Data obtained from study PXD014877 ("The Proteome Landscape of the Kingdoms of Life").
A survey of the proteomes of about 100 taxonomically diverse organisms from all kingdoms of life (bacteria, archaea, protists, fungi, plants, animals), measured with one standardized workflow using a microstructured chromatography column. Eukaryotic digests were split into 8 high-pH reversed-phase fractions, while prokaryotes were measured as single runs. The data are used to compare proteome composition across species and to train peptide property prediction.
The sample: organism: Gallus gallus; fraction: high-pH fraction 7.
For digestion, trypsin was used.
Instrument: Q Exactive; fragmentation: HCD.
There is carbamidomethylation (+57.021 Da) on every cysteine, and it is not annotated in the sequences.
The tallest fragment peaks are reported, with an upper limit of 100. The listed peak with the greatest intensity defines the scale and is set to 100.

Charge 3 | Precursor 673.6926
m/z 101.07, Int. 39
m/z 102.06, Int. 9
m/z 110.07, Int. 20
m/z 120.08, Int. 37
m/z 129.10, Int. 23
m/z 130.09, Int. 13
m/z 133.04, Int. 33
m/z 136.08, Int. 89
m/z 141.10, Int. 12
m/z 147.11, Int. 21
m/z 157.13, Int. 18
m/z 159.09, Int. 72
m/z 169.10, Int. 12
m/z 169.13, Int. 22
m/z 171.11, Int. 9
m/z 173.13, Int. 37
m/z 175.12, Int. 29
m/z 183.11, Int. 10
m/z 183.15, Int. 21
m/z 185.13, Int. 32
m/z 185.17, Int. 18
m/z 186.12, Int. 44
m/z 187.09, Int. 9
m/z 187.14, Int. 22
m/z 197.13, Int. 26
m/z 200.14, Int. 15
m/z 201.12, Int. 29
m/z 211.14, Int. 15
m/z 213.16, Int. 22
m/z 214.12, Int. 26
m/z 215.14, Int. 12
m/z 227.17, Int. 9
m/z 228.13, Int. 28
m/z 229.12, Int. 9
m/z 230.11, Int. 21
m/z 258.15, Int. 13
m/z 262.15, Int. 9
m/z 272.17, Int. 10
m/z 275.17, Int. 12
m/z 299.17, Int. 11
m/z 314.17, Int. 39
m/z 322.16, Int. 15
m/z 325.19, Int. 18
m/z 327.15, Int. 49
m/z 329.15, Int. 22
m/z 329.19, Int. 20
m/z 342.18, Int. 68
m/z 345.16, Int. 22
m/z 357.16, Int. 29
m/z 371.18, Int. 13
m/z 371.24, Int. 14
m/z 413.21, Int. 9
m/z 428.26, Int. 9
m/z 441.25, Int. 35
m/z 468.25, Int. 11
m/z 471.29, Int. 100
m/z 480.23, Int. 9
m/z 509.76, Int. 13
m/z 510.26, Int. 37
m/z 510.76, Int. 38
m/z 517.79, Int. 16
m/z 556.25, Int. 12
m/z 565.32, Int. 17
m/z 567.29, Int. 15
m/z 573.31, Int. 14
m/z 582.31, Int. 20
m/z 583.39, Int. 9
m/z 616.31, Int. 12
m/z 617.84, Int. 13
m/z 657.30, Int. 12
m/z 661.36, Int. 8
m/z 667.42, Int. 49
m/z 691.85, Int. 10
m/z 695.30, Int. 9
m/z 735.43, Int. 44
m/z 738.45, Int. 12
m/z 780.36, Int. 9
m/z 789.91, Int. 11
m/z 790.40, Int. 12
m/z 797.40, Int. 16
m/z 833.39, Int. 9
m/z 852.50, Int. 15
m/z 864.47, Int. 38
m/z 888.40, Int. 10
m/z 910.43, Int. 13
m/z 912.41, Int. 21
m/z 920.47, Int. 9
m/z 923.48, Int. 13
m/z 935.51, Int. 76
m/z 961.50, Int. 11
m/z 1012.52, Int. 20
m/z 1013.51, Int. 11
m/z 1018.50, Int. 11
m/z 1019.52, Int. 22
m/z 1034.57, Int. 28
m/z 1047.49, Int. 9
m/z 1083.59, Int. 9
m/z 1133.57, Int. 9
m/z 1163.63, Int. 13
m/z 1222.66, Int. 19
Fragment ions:
y1 +K 147.11
y2 +Q 275.17
y4 +PV 471.29
y6 +PV 667.42
y7 +A 738.45
y8 +N 852.50
y9 +C 1012.52
y11 +PL 1222.66
y12++ +C 691.85
y14++ +PV 789.91
b2 +NV 214.12
b3 +Q 342.18
b4 +V 441.25
b7 +PVC 797.40
y1-H2O 129.10
y1-NH3 130.09
y2-NH3 258.15
b7-NH3 780.36
a2 186.12
QVP internal 325.19
PVC internal 357.16
PLCNA internal 556.25
PVCPL internal 567.29
immonium Q 101.07
immonium C(cam) 133.04
y14++ M+1 790.40
Leading candidate: NVQVPVCPLCNAPVPVQK
Posterior probability: 90%
PTMs: only the fixed ones | Formula: C88H147N25O25S2 | Calculated mass: 2018.0441 Da | Bonds covered: 12 of 17 | Precursor neutral mass: 2018.056 Da | Stretches of unproven order: N1-V2, P5-V6, P8-L9, P13-V14, P15-V16